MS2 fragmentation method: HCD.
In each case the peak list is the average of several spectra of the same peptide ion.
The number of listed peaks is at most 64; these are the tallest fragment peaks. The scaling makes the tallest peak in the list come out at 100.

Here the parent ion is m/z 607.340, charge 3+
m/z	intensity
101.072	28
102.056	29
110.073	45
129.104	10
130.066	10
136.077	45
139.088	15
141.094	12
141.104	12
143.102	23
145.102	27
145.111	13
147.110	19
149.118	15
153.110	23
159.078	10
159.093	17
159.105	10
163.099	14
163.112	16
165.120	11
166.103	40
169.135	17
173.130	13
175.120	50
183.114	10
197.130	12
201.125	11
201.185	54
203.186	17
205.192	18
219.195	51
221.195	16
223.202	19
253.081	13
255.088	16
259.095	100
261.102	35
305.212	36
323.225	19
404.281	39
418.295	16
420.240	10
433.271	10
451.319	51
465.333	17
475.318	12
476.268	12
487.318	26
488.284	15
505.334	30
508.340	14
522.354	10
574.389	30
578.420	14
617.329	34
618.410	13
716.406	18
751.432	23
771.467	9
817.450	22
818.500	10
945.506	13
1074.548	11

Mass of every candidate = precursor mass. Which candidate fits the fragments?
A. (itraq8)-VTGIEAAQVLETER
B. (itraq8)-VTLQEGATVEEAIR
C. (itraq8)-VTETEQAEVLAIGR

B, (itraq8)-VTLQEGATVEEAIR. Series b and y, matched ions: 4 for A, 10 for B and 3 for C.

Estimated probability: 99%
Peak annotations:
175.120	y1
488.284	y4
617.329	y5
716.406	y6
817.450	y7
945.506	y9
1074.548	y10
404.281	b1
505.334	b2
618.410	b3
487.318	b2-H2O
101.072	Imm-Q
102.056	Imm-E
305.212	intact tag